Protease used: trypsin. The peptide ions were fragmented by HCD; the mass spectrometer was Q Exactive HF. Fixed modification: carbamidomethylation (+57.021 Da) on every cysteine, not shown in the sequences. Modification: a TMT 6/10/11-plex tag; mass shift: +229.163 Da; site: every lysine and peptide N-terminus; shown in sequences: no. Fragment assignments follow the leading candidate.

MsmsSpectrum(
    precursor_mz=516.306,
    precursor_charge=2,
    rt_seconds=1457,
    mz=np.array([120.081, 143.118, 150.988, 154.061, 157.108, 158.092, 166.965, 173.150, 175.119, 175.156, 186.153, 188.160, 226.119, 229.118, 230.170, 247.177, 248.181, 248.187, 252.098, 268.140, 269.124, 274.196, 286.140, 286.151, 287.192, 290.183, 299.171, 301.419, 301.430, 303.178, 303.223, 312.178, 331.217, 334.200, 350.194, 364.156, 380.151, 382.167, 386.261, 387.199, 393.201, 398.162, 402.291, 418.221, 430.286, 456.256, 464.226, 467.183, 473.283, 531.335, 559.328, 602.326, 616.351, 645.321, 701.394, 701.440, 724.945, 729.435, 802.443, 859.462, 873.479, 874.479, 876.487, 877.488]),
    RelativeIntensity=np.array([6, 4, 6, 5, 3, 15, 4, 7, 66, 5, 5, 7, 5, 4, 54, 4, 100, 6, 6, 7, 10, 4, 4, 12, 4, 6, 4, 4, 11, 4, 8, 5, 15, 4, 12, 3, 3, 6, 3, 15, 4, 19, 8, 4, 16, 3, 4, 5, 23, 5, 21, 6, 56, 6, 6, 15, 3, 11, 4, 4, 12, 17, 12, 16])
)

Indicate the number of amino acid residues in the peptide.
Length: 7 residues.

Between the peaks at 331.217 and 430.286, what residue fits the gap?
For a gap of 99.069, the match is valine (V), with residue mass 99.068.

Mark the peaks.
y1 = 175.119, y2 = 303.178, y4 = 473.283, y5 = 602.326, y6 = 701.394, b1 = 331.217, b2 = 430.286, b3 = 559.328, b4 = 616.351, b5 = 729.435, y1-18 = 157.108, y1-17 = 158.092, y2-17 = 286.151, y4-17 = 456.256, a1 = 303.223, a2 = 402.291, a3 = 531.335, a5 = 701.440, VEG internal = 286.140, GLQ internal = 299.171, tag ion = 230.170

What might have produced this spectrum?
TVEGLQR (prob. 99%)

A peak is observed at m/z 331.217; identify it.
The peak at m/z 331.217 is b1: the first residue (T), charge 1+.

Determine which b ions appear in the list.
b1, b2, b3, b4 and b5.

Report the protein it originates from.
Junction-mediating and -regulatory protein (Jmy, Q9QXM1), residues 873 to 879.

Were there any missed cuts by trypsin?
No, none.